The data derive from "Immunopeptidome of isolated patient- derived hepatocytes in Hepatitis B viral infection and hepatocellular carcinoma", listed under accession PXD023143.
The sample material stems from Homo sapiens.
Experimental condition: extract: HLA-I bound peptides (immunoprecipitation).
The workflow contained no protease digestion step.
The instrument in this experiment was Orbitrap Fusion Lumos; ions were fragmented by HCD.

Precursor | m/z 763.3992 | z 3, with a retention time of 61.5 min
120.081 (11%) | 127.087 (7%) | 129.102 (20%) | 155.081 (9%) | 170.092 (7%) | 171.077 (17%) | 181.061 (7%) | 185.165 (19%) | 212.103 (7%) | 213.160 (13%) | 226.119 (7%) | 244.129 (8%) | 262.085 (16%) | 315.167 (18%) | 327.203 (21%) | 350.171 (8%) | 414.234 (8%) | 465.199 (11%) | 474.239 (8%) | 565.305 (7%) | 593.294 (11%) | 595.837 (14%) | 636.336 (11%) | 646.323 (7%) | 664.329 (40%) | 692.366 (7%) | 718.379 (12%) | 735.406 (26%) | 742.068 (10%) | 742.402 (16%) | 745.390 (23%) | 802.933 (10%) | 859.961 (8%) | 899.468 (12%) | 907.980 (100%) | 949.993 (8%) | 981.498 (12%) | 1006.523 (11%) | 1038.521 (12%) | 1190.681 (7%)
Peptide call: VLNM[Oxidation]PNLNADQRNGFIQSLK (tentative, 60%)
Measured neutral mass: 2287.176 Da
Fragment matches:
120.081 (11%) "Imm-F" | 127.087 (7%) "?" | 129.102 (20%) "y1-H2O" | 155.081 (9%) "?" | 170.092 (7%) "?" | 171.077 (17%) "?" | 181.061 (7%) "?" | 185.165 (19%) "a2" | 212.103 (7%) "?" | 213.160 (13%) "b2" | 226.119 (7%) "?" | 244.129 (8%) "?" | 262.085 (16%) "?" | 315.167 (18%) "?" | 327.203 (21%) "b3" | 350.171 (8%) "?" | 414.234 (8%) "?" | 465.199 (11%) "?" | 474.239 (8%) "b4" | 565.305 (7%) "?" | 593.294 (11%) "?" | 595.837 (14%) "y10²⁺" | 636.336 (11%) "?" | 646.323 (7%) "?" | 664.329 (40%) "?" | 692.366 (7%) "?" | 718.379 (12%) "?" | 735.406 (26%) "?" | 742.068 (10%) "prec-CH4SO³⁺" | 742.402 (16%) "prec-CH4SO³⁺ 13C" | 745.390 (23%) "?" | 802.933 (10%) "?" | 859.961 (8%) "?" | 899.468 (12%) "y16-NH3²⁺" | 907.980 (100%) "y16²⁺" | 949.993 (8%) "?" | 981.498 (12%) "y17²⁺" | 1006.523 (11%) "y18-CH4SO²⁺" | 1038.521 (12%) "y18²⁺" | 1190.681 (7%) "?"